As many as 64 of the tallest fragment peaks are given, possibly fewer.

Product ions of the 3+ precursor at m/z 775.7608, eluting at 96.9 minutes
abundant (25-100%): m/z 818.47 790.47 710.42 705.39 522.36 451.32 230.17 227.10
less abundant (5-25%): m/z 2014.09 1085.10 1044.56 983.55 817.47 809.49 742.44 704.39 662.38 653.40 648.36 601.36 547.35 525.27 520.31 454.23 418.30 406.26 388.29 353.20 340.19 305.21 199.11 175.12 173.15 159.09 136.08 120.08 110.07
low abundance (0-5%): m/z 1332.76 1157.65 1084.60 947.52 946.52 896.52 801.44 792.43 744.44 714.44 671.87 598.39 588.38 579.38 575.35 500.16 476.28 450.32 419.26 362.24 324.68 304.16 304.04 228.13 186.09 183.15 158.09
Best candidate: [TMTpro]-TNQGIPELNASSVGMAK[TMTpro]
Certainty: 99%
Precursor error: -2.1 ppm
Cleavages seen: 14 of 16
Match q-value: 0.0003
Protein: Phosphorylase b kinase regulatory subunit alpha, liver isoform (PHKA2, P46019)
Position in protein: 190-206
Taxon: Homo sapiens
Observed mass: 2324.261 Da
Order taken from the database: P6-E7, N9-A10
Assignments:
m/z 158.09: int QG-CO
m/z 186.09: int QG
m/z 199.11: int PE-CO
m/z 227.10: int PE
m/z 228.13: int LN
m/z 305.21: intact tag
m/z 340.19: int IPE
m/z 406.26: b1
m/z 451.32: y1
m/z 454.23: int PELN
m/z 520.31: b2
m/z 522.36: y2
m/z 525.27: int PELNA
m/z 648.36: b3
m/z 653.40: y3
m/z 705.39: b4
m/z 710.42: y4
m/z 790.47: a5
m/z 801.44: b5-NH3
m/z 809.49: y5
m/z 818.47: b5
m/z 896.52: y6
m/z 983.55: y7
m/z 1044.56: b7
m/z 1157.65: b8
Apparently also in the isolation window: [TMTpro]-NGVEIEMSEK[TMTpro]FK[TMTpro] (3+), giving b2 476.28, b3 575.35, y2 598.39, b4 704.39, b5 817.47, b6 946.52

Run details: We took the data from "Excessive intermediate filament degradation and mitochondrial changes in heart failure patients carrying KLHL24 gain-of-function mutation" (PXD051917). Sample origin: Homo sapiens. Cardiomyocytes were lysed in SDS, reduced, alkylated, digested with trypsin, labelled with TMTpro, pooled and split into 20 high-pH fractions. FFPE heart tissue was digested label-free. Both were run on nanoLC C18 with Orbitrap Exploris 480 DDA. Enzyme used for proteolysis: trypsin. Fragment spectra were generated by HCD and measured on Orbitrap Exploris 480.